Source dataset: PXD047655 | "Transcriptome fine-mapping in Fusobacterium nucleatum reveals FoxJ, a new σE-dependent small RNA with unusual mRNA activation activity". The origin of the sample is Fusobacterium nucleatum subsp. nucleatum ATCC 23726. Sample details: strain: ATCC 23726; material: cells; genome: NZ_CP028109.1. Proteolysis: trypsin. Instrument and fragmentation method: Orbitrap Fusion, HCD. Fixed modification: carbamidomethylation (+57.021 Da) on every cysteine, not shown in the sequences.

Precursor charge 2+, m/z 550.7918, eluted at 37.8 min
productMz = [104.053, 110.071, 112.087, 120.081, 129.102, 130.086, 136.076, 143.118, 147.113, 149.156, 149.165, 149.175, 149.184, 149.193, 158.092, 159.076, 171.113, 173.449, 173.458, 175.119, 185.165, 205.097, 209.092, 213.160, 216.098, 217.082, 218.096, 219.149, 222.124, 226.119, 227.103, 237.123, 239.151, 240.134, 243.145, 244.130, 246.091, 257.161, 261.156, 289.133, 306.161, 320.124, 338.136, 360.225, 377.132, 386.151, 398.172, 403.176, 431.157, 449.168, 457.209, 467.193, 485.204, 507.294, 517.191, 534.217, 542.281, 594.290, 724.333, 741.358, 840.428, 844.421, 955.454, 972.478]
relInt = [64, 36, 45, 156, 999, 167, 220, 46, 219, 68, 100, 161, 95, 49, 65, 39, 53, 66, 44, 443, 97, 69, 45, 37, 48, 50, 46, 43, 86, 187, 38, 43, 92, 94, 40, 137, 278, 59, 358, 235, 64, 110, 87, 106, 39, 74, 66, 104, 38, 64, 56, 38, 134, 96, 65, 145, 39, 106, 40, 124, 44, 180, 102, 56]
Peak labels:
- y1-H2O, 129.102
- y2, 261.156
- b5-NH3(2+), 289.133
- immonium Y, 136.076
- y1, 147.113
- y7, 844.421
- y1-NH3, 130.086
- immonium F, 120.081
- y2-NH3, 244.130
- SSYF internal, 485.204
- b6, 741.358
- SSY-H2O internal, 320.124
- b5, 594.290
- y3, 360.225
- y8-NH3, 955.454
- y4, 507.294
- b2-NH3, 240.134
- b2-H2O, 239.151
- SSY internal, 338.136
- SYF internal, 398.172
- b2, 257.161
- y8, 972.478
- b7, 840.428
- y2-H2O, 243.145
- b6-NH3, 724.333
- prec-NH3(2+), 542.281
Best match: KQSSYFVNK
Confidence: 99%
Monoisotopic mass: 1099.5662 Da | Precursor mass error: +2.6 ppm | Matched intensity: 57% | Backbone bonds with an ion: 6 of 8 | Source protein: Divergent AAA domain protein (HMPREF0397_0771, D5RC36) | Residues: 142-150 | Order taken from the database: S3-Y5